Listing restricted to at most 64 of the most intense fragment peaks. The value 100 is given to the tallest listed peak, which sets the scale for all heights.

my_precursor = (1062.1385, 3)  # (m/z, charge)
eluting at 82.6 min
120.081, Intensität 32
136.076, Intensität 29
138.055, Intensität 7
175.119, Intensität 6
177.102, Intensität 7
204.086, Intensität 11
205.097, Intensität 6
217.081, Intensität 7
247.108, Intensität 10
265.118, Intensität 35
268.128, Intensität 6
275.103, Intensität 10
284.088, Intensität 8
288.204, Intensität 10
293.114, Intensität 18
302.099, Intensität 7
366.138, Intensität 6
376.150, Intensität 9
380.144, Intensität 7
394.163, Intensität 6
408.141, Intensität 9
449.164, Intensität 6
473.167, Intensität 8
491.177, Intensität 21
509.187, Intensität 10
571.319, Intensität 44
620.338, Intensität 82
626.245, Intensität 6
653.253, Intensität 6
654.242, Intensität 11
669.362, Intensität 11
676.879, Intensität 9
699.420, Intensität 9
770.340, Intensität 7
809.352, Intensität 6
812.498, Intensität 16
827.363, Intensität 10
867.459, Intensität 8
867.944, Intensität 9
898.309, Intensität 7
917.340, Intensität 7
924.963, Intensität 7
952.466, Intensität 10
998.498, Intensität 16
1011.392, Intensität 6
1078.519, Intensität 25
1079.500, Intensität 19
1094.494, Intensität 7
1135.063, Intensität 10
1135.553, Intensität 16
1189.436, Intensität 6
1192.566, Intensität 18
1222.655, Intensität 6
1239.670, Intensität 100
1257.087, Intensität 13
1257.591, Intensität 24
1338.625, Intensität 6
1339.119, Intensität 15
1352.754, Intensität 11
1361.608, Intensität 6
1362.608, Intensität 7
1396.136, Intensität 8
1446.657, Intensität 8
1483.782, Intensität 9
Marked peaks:
120.081	Imm-F
136.076	Imm-Y
175.119	y1+
217.081	int(TD)
265.118	a2+
275.103	b2-H2O+
288.204	y2+
293.114	b2+
376.150	b3-H2O+
380.144	int(YTD)
394.163	b3+
408.141	int(DYE)
491.177	b4-H2O+
509.187	b4+
571.319	y5+
620.338	y11++
654.242	b5-H2O+
669.362	int(PTNDLK)
676.879	y12++
699.420	y6+
812.498	y7+
867.459	y15++
898.309	b7-H2O+
924.963	y16++
998.498	y17++
1011.392	b8-H2O+
1078.519	y18++
1135.063	y19++
1189.436	b9+
1192.566	y20++
1222.655	y11-NH3+
1239.670	y11+
1257.087	y21++
1257.591	y21++ M+1
1338.625	y22++
1339.119	y22++ M+1
1352.754	y12+
1396.136	y23++
1446.657	y24++
1483.782	y13+
Shortlist:
1. EYTDYEDLC[Carbamidomethyl]FDSYMIPTNDLKPGELR | very high
Mods: carbamidomethylation on C9; Calculated mass: 3183.4053 Da; Bonds covered: 18 of 25; From protein: Cytochrome c oxidase subunit 2 (Mt-co2, P00406); Position in protein: 109-134; Organism: Rattus norvegicus; Cleavage: one end was not made by the enzyme; Order not shown by the fragments: E1-Y2, S12-Y13, P16-D19, P22-E24

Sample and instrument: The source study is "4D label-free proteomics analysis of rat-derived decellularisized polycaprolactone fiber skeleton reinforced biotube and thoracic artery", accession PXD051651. The analysed material came from Rattus norvegicus. Experimental condition: material: decellularized polycaprolactone fiber reinforced biotube. The digest was prepared with trypsin. Instrument and fragmentation method: Orbitrap Fusion, HCD.